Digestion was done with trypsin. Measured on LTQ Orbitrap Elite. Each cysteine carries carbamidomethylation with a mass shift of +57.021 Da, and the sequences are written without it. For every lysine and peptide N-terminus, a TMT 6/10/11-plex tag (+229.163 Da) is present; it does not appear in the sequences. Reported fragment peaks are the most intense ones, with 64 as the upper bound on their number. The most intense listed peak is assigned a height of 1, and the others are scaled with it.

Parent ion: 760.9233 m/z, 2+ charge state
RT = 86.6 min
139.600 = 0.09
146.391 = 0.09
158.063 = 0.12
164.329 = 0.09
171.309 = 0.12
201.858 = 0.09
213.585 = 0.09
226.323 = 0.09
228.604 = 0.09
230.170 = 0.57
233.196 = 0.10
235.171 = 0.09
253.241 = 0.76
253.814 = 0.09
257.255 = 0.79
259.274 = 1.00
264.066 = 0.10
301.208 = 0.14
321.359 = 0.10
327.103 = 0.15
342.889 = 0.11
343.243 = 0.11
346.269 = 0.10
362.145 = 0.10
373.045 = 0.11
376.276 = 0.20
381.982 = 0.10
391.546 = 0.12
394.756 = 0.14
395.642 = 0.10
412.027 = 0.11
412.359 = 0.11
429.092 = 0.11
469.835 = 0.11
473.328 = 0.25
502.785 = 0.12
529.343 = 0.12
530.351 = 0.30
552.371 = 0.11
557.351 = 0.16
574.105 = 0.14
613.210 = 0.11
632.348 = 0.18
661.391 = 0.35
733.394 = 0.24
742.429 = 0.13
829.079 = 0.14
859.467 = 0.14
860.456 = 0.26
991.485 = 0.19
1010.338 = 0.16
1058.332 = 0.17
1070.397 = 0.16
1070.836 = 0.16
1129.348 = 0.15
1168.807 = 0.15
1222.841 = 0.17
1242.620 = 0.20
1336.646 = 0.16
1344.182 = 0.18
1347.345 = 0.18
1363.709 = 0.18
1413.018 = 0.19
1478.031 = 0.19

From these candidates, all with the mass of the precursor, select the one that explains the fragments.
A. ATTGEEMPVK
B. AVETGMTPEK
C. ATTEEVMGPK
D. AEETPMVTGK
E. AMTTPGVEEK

C

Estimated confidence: very strong, 99%
Ions assigned: 230.170 -> tag ion, 301.208 -> b1, 376.276 -> y1, 473.328 -> y2, 530.351 -> y3, 632.348 -> b4, 661.391 -> y4, 860.456 -> b6